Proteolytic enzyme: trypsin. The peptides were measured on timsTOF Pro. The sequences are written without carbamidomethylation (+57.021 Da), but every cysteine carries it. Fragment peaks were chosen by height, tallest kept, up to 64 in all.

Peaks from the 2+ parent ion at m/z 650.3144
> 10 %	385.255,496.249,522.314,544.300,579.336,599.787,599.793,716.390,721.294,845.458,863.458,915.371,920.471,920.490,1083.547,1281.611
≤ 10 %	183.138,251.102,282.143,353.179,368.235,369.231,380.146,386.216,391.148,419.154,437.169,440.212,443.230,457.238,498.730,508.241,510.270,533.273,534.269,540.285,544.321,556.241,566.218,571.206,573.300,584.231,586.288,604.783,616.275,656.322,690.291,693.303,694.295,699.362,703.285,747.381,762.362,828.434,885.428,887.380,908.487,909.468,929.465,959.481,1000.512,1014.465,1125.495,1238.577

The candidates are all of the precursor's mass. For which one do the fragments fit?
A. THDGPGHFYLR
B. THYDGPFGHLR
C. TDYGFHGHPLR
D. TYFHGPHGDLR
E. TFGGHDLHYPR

It is C, TDYGFHGHPLR. Matched b and y ions by option: 2 for A, 2 for B, 14 for C, 2 for D and 2 for E.

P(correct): 99%
Assignments:
* 368.24 = y3-NH3
* 380.15 = b3
* 385.26 = y3
* 419.15 = b4-H2O
* 437.17 = b4
* 522.31 = y4
* 556.24 = a5
* 566.22 = b5-H2O
* 579.34 = y5
* 584.23 = b5
* 599.79 = y10++
* 693.30 = a6
* 699.36 = y6-NH3
* 703.29 = b6-H2O
* 716.39 = y6
* 721.29 = b6
* 863.46 = y7
* 887.38 = a8
* 915.37 = b8
* 920.49 = y8
* 1083.55 = y9
* 1125.50 = b10